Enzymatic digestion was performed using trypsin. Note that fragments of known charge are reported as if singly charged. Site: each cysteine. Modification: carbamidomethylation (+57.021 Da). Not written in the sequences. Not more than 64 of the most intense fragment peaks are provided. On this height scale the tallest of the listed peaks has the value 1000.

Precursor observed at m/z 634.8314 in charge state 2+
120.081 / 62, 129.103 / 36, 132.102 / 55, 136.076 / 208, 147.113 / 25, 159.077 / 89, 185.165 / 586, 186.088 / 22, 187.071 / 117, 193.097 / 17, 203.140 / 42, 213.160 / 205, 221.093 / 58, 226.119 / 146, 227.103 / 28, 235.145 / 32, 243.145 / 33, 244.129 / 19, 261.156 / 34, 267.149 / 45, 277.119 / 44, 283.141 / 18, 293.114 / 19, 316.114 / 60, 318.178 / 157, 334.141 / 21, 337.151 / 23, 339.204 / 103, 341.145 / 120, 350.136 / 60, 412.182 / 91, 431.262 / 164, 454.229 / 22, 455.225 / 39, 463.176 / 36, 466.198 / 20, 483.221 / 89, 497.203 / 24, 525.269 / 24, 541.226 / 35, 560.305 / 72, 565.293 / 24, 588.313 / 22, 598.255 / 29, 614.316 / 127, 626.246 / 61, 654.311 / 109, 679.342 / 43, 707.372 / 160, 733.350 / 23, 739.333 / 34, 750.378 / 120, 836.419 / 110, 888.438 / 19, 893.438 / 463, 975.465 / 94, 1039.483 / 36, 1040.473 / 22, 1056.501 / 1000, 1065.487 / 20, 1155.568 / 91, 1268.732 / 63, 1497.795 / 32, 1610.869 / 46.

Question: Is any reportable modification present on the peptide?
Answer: No, none to report.

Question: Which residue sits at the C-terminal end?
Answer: Lysine [K].

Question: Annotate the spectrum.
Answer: 1056.50 y9, 185.17 a2, 893.44 y8, 136.08 immonium Y, 213.16 b2, 431.26 y4, 707.37 y6, 318.18 y3, 187.07 int. GE, 836.42 y7, 1155.57 y10, 159.08 int. GE-CO, 560.31 y5, 120.08 immonium F, 350.14 int. YGE, 221.09 int. YG, 277.12 int. EF, 1039.48 y9-NH3, 129.10 y1-H2O, 261.16 y2, 243.15 y2-H2O, 147.11 y1, 497.20 int. YGEF, 334.14 int. GEF, 244.13 y2-NH3, 193.10 int. YG-CO

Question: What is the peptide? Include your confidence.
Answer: LVYGEFEIGNK
Chance of being right: 0.99

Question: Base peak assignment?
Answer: At m/z 1056.501 the ion is y9, which denotes the last 9 residues (YGEFEIGNK), charge 1+.